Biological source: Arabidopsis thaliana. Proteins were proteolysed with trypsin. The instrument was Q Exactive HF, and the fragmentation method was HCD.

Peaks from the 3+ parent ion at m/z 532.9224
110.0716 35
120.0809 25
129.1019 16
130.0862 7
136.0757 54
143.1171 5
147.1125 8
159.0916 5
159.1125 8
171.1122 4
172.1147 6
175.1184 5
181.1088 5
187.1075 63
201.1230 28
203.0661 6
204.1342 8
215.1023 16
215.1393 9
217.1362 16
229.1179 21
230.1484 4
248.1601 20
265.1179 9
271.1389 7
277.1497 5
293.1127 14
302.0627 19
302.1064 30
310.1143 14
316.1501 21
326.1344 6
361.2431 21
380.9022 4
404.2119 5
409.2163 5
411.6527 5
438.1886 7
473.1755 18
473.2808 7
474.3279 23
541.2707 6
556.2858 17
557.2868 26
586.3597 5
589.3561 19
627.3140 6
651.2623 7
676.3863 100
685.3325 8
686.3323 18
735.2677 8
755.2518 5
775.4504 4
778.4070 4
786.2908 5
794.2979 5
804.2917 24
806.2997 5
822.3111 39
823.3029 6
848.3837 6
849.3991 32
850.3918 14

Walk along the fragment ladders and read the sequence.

Precursor neutral mass is 1595.745 Da (m/z 532.9224, charge state 3+).

y ladder from the C-terminus, baseline water + proton = 19.018:
y1 147.1125: +128.0947 = K
y2 248.1601: +101.0476 = T
y3 361.2431: +113.0830 = L/I
y4 474.3279: +113.0848 = L/I
y5 589.3561: +115.0282 = D
y6 676.3863: +87.0302 = S
y7 775.4504: +99.0641 = V
Beyond the last y ion, up to the whole peptide (MH+): 821.30 = an unassigned stretch

b series, read from the N-terminus, beginning at a proton (1.007):
b? 310.1143: +309.1070 = an unassigned stretch
b? 473.1755: +163.0612 = Y
b? 735.2677: +262.0922 = possibly D + F, or M + M
b? 822.3111: +87.0434 = S

Reading, N- to C-terminus: [309.1070]Y[262.0922]SVSDLLTK (unresolved stretches are given as masses). Each L may be isoleucine.

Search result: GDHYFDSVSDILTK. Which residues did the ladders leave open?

GDH accounts for the 309.1070 gap (calc. 309.107).
FD accounts for the 262.0922 gap (calc. 262.095).
The peptide's calculated mass is 1595.747 Da.

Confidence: 0.99
Interpreted peaks: 676.3863 -> y6, 187.1075 -> int SV, 136.0757 -> immonium Y, 822.3111 -> b7, 110.0716 -> immonium H, 201.1230 -> int DI-CO, 120.0809 -> immonium F, 804.2917 -> b7-H2O, 474.3279 -> y4, 361.2431 -> y3, 316.1501 -> int SDI, 229.1179 -> int DI, 248.1601 -> y2, 589.3561 -> y5, 473.1755 -> b4, 129.1019 -> y1-H2O, 310.1143 -> b3, 215.1393 -> int LT, 735.2677 -> b6, 147.1125 -> y1, 159.1125 -> int SV-CO, 130.0862 -> y1-NH3, 203.0661 -> int DS, 411.6527 -> b7 2+, 775.4504 -> y7, 230.1484 -> y2-H2O